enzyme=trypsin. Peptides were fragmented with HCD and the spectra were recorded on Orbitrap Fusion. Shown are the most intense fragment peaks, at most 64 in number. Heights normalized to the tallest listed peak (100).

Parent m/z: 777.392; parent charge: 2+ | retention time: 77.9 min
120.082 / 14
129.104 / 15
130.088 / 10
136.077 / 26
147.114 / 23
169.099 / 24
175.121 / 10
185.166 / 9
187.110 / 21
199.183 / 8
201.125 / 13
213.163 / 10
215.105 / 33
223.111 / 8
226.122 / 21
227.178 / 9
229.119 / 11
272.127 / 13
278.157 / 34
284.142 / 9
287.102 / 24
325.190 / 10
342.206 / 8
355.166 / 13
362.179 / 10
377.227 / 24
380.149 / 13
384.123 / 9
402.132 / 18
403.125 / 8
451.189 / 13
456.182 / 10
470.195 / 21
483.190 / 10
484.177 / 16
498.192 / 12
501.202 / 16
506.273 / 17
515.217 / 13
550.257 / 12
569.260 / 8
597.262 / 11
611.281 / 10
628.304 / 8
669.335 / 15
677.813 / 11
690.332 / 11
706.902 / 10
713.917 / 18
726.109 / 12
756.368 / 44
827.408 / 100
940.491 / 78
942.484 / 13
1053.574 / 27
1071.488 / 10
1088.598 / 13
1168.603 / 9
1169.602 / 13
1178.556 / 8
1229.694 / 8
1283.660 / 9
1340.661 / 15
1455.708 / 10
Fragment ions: y1-H2O+ at 129.10; y1-NH3+ at 130.09; imm Y at 136.08; y1+ at 147.11; a2+ at 187.11; int LL-CO at 199.18; int DL-CO at 201.13; b2+ at 215.11; int LL at 227.18; int DL at 229.12; b3+ at 272.13; y2+ at 278.16; int DGN at 287.10; int DLL at 342.21; y3+ at 377.23; int SYE at 380.15; int DGND at 402.13; int ASYE at 451.19; b5-H2O+ at 483.19; b5-NH3+ at 484.18; b5+ at 501.20; y4+ at 506.27; b6-NH3+ at 597.26; y5+ at 669.34; y6+ at 756.37; y7+ at 827.41; y8+ at 940.49; y9+ at 1053.57; y10+ at 1168.60; y10+ isotope at 1169.60
Likeliest peptide: VDGNDLLASYEVMK [0.99]
Molecular formula: C67H108N16O24S
Calculated monoisotopic mass: 1552.7443 Da
Matched intensity: 63%
Bond coverage: 12 of 13
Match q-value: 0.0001
Measured neutral mass: 1552.769 Da